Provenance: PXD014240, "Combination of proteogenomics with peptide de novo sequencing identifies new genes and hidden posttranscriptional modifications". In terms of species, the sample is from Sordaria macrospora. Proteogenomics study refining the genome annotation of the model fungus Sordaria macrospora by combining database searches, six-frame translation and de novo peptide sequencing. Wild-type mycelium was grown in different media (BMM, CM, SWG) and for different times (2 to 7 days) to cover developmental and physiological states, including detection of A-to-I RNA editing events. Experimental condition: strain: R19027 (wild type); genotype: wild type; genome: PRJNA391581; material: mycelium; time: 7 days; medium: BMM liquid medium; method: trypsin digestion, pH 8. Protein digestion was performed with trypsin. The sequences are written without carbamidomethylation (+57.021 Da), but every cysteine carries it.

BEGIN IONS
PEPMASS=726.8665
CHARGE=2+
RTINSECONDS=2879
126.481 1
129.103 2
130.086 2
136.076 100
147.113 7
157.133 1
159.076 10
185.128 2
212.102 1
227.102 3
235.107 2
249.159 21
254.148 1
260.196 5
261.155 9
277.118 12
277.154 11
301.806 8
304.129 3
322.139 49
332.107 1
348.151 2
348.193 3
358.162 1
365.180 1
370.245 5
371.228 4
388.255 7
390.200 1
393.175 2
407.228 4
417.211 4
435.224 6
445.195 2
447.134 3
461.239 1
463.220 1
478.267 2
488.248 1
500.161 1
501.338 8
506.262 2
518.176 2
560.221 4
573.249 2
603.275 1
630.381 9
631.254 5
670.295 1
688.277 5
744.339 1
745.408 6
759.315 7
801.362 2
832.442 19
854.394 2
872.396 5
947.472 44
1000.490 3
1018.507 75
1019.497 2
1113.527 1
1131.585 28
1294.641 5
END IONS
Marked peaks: y1 at 147.113, y2 at 260.196, y3 at 388.255, y4 at 501.338, y5 at 630.381, y6 at 745.408, y7 at 832.442, y8 at 947.472, y9 at 1018.507, y10 at 1131.585, y11 at 1294.641, b2 at 159.076, b3 at 322.139, b4 at 435.224, b5 at 506.262, y1-H2O at 129.103, y1-NH3 at 130.086, y3-H2O at 370.245, y3-NH3 at 371.228, y9-H2O at 1000.490, b3-H2O at 304.129, b4-H2O at 417.211, b5-H2O at 488.248, b6-H2O at 603.275, a4 at 407.228, a5 at 478.267, int(LA-CO) at 157.133, int(LA) at 185.128, int(AY) at 235.107, int(YL-CO) at 249.159, int(YL) at 277.154, int(SDE) at 332.107, int(AYL) at 348.193, int(DEL) at 358.162, int(SDEL) at 445.195, int(DSDE) at 447.134, int(YLAD) at 463.220, immonium Y at 136.076
Top candidate: SAYLADSDELQIK (confidence 99%)
Modified residues: none
Formula: C63H101N15O24
Calculated mass: 1451.7144 Da
Precursor error: +2.8 ppm
Intensity explained: 85%
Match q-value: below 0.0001
Protein: Glutamate synthase [NADH] (SMACR_02431, A0A8S8ZNE8)
Protein positions: 1003-1015
Species: Sordaria macrospora
Residues whose order the peaks leave open: S1-A2